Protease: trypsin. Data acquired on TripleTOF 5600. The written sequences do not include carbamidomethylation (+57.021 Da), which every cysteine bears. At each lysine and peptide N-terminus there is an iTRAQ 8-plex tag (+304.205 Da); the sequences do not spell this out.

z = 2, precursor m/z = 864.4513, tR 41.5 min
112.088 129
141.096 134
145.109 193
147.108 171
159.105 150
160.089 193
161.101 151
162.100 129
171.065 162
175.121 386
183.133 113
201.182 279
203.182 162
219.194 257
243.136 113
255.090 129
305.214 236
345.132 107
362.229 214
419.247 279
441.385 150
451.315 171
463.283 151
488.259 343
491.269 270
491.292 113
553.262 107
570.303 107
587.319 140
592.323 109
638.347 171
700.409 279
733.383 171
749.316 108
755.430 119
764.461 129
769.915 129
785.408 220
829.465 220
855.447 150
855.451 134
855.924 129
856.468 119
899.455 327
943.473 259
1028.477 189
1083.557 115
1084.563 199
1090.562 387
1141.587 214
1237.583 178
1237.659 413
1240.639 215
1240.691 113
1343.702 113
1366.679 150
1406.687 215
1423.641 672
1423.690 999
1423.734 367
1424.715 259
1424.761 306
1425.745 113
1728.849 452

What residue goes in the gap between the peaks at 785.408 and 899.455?
The gap amounts to 114.047; the matching residue is asparagine (N) at residue mass 114.043.

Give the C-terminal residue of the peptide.
Residue: arginine (R).

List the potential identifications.
GEFFNELVGQQR
Est. probability: 0.99

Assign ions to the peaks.
y9: 1090.562
y1: 175.121
y4: 488.259
b5: 899.455
y6: 700.409
b2: 491.269
cleaved tag: 305.214
b4: 785.408
y7: 829.465
b8: 1240.639
b1: 362.229
b7: 1141.587
b3: 638.347
a2: 463.283
y11: 1366.679
y5: 587.319
p-H2O++: 855.451
Imm-R-NH3: 112.088
b10: 1425.745
y5-NH3: 570.303